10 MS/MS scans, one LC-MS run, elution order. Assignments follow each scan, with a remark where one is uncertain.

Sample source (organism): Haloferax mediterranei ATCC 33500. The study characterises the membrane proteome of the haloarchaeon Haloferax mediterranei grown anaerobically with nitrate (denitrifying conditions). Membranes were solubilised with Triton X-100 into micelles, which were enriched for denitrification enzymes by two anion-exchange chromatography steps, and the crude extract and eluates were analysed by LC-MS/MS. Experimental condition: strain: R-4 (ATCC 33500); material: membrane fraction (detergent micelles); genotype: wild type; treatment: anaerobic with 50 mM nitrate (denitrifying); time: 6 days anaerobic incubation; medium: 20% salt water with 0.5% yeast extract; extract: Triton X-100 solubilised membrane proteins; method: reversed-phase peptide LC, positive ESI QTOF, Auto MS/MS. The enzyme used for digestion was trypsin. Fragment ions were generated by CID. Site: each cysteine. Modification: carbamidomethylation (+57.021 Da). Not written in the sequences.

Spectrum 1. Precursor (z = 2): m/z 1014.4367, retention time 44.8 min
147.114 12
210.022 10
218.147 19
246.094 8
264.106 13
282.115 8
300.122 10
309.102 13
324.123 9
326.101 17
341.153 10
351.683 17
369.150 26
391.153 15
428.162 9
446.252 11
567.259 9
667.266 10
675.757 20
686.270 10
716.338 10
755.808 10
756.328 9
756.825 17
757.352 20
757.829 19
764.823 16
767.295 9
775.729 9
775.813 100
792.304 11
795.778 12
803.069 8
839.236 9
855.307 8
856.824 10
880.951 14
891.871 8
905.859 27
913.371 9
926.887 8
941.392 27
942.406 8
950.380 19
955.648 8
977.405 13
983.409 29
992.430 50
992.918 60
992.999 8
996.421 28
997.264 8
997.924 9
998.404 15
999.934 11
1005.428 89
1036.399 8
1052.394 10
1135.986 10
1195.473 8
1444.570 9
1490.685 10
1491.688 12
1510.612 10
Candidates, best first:
1) GSHSPTLDFQNDTSGEVAK and a calcium ion in place of two protons (+37.947 Da), position not fixed by the fragments | 35%
Fragment assignments: 147.11 (y1); 218.15 (y2); 264.11 (b3-H2O); 282.12 (b3); 369.15 (b4); 567.26 (b6); 905.86 (b17^2+); 941.39 (b18^2+); 942.41 (y17^2+); 977.41 (y18-NH3^2+); 1005.43 (prec-H2O^2+); 1444.57 (y13-NH3)

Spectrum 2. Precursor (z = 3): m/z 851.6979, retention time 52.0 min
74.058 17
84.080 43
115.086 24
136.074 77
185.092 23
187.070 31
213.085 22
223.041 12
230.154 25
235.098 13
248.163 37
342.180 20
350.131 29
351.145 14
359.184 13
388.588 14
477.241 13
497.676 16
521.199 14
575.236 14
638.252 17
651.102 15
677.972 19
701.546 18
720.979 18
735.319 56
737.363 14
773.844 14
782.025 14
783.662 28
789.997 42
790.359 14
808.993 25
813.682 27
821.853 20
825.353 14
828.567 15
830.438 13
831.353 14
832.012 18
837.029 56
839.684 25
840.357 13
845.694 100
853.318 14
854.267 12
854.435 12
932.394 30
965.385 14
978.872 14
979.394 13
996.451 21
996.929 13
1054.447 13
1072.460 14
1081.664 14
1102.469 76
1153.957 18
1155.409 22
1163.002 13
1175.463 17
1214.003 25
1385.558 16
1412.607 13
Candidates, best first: unassigned

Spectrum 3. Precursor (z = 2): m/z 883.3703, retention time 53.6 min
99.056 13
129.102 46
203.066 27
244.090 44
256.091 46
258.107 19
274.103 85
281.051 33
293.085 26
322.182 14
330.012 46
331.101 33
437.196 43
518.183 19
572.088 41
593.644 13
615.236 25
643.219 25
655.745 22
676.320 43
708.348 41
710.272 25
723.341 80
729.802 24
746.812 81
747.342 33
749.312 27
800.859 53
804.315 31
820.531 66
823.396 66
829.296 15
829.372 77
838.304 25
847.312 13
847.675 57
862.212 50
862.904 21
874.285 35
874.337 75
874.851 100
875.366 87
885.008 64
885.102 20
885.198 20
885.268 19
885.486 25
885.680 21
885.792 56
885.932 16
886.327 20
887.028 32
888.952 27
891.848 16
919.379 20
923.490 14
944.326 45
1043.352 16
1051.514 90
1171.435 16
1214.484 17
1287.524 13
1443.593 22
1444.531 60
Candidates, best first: not identified

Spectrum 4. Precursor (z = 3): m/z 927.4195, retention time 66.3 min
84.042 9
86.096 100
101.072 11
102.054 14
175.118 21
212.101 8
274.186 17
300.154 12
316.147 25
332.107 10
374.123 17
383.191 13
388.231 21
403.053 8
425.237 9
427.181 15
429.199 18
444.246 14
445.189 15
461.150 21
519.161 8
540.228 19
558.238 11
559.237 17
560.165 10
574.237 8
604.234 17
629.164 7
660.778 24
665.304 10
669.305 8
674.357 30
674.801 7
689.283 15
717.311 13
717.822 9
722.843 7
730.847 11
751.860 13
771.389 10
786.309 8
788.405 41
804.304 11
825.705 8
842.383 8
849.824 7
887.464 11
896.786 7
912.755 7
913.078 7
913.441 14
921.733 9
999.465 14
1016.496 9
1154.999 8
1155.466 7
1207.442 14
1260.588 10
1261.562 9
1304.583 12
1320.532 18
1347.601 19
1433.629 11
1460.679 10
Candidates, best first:
1) EGEIEMDM(ox)QQILSDEEVNDK(carb)NVR | 85%
PTMs: oxidation on M8 and carbamylation on K20; Source protein: (2Fe-2S)-binding protein (fdx, I3R8W4)
Fragment assignments: 86.10 (immonium L/I); 102.05 (a1); 175.12 (y1); 274.19 (y2); 300.15 (int(GEI)); 316.15 (int(LSD)); 332.11 (int(SDE)); 388.23 (y3); 429.20 (b4); 444.25 (y7^2+); 445.19 (int(LSDE)); 461.15 (int(SDEE)); 540.23 (b5-H2O); 558.24 (b5); 665.30 (y11-H2O^2+); 674.36 (y5); 689.28 (b6); 730.85 (y12^2+); 771.39 (y6-NH3); 786.31 (b7-H2O); 788.41 (y6); 804.30 (b7); 887.46 (y7); 921.73 (prec-NH3^3+); 999.47 (y8-NH3); 1016.50 (y8); 1207.44 (b10); 1260.59 (y10); 1320.53 (b11); 1347.60 (y11); 1433.63 (b12); 1460.68 (y12)

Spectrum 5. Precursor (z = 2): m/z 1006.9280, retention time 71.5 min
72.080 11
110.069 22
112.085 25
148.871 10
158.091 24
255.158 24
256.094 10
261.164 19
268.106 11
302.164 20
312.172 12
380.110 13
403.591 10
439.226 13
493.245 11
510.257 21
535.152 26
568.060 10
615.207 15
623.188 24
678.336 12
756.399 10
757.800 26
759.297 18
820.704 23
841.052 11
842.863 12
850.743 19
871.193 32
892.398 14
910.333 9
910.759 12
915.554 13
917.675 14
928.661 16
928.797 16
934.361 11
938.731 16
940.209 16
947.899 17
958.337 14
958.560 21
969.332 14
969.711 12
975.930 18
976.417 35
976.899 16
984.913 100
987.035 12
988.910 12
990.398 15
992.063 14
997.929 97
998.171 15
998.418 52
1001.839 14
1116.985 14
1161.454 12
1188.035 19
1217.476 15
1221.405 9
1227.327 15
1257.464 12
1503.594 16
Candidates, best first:
1) FHNGEEFTAADFVATYR plus a calcium ion in place of two protons (+37.947 Da), site not determined | 35%
Fragment assignments: 72.08 (immonium V); 110.07 (immonium H); 158.09 (y1-NH3); 439.23 (y3); 493.25 (y4-NH3); 510.26 (y4); 623.19 (b5); 756.40 (y6); 997.93 (prec-H2O^2+); 998.42 (prec-NH3^2+); 1257.46 (b11); 1503.59 (b13)

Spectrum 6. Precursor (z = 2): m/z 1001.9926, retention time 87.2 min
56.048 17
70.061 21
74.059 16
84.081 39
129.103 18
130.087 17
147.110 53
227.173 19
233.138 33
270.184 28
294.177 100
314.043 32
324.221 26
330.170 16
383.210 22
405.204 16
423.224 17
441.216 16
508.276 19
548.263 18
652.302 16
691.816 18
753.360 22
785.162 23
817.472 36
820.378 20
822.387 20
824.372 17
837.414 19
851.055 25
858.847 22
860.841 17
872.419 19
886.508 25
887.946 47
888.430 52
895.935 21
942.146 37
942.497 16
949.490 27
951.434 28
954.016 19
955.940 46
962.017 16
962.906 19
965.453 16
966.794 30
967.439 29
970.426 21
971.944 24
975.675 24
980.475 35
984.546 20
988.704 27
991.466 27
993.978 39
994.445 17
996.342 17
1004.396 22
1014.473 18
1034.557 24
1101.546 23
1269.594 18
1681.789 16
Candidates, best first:
1) VETPVFTSVGNVVNDEFK with a sodium ion in place of a proton (+21.982 Da); the site is not settled | 40%
Fragment assignments: 74.06 (immonium T); 84.08 (immonium K-NH3); 129.10 (y1-H2O); 130.09 (y1-NH3); 294.18 (y2); 330.17 (b3); 423.22 (y3); 508.28 (b5-H2O); 837.41 (y15^2+); 872.42 (y7); 887.95 (y16^2+); 942.50 (b9-H2O)

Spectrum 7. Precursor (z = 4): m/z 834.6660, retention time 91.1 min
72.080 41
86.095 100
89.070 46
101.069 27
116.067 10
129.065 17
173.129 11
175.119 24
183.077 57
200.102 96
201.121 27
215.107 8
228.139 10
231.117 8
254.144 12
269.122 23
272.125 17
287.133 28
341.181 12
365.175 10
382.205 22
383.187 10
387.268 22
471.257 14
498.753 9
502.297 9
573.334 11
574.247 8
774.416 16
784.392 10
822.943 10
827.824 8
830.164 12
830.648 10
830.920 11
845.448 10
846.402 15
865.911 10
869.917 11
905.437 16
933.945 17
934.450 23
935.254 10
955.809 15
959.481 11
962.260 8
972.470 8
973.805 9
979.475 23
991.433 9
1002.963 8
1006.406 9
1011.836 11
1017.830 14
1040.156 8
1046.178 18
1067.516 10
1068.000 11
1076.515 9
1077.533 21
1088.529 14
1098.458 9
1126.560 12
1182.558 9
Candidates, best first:
1) AQSLASGELDIVDGLGAQSSVQVENASNADLVR and a sodium ion in place of a proton (+21.982 Da), position not fixed by the fragments | 40%
Fragment assignments: 72.08 (immonium V); 86.10 (immonium L/I); 101.07 (immonium Q); 129.07 (int(GA)); 173.13 (int(SL-CO)); 175.12 (y1); 183.08 (b2-NH3); 200.10 (b2); 201.12 (int(SL)); 269.12 (b3-H2O); 272.13 (int(VDG)); 287.13 (b3); 382.21 (b4-H2O); 383.19 (b4-NH3); 387.27 (y3); 471.26 (b5); 502.30 (y4); 573.33 (y5); 774.42 (y7); 830.16 (prec-H2O^4+); 845.45 (y8); 869.92 (y16^2+); 905.44 (y17^2+); 933.95 (y18^2+); 934.45 (y18^2+ isotope); 959.48 (y9); 972.47 (b10); 1067.52 (b11-H2O); 1068.00 (y21-NH3^2+); 1076.52 (y21^2+)

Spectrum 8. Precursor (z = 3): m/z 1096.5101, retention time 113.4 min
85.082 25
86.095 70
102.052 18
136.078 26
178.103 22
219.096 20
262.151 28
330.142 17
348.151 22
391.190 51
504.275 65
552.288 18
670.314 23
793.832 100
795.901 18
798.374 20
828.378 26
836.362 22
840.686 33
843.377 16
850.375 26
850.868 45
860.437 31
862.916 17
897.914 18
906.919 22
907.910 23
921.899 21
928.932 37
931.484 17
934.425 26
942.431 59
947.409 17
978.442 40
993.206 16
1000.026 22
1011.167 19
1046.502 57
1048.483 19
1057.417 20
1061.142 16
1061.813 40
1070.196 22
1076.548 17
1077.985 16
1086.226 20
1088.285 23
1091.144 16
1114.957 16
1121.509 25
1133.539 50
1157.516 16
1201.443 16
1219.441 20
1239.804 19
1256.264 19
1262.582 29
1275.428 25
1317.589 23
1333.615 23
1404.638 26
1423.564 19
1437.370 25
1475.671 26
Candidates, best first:
1) AEEIRQ(deam)DGQEQADDIIAAAESDAENILESR | 80%
2) AEEIRQDGQ(deam)EQADDIIAAAESDAENILESR | 5%
Same sequence; the site is what is uncertain.
Source protein: A-type ATP synthase subunit E (atpE, I3R1C8)
Fragment assignments under the best match: 86.10 (immonium L/I); 262.15 (y2); 391.19 (y3); 504.28 (y4); 793.83 (b14^2+); 843.38 (b7); 850.38 (b15^2+); 860.44 (y7); 897.91 (b16-H2O^2+); 906.92 (b16^2+); 931.48 (y8); 942.43 (b17^2+); 1046.50 (y9); 1077.99 (b20^2+); 1121.51 (b21^2+); 1133.54 (y10); 1157.52 (b10); 1262.58 (y11); 1333.62 (y12); 1404.64 (y13); 1475.67 (y14)

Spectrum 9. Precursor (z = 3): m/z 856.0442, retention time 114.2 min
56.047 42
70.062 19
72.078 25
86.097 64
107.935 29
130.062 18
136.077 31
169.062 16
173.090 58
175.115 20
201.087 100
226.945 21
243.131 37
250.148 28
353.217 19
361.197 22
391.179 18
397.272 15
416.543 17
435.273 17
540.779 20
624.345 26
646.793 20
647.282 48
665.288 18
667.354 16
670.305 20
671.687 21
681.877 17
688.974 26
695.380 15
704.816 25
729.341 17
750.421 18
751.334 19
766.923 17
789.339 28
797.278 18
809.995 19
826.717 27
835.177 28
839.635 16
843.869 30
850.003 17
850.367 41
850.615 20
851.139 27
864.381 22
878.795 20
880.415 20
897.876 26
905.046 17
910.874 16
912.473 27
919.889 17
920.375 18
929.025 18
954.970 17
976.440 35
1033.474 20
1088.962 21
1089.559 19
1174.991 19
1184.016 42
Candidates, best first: no peptide assigned

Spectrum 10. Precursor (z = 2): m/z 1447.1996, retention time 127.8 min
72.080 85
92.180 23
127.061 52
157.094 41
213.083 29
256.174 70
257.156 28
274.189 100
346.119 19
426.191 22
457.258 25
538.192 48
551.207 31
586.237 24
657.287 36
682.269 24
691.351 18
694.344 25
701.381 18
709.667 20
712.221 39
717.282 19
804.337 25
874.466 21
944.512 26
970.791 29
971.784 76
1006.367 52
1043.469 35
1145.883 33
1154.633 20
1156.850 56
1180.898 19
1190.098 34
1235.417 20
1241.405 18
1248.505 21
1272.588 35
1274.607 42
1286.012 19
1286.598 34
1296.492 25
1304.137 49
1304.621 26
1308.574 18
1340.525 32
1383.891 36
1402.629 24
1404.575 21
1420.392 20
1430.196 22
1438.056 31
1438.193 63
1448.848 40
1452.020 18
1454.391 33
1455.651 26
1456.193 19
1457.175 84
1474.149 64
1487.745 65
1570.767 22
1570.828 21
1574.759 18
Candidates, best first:
1) NGDIDAAFVVGGWPVGAIEELAATEDVR, carrying a sodium ion in place of a proton (+21.982 Da) at an undetermined site | 40%
Fragment assignments: 72.08 (immonium V); 256.17 (y2-H2O); 257.16 (y2-NH3); 274.19 (y2); 586.24 (b6); 657.29 (b7); 804.34 (b8); 874.47 (y8); 1190.10 (y23^2+); 1304.14 (y25^2+); 1438.19 (prec-H2O^2+); 1574.76 (y15-NH3)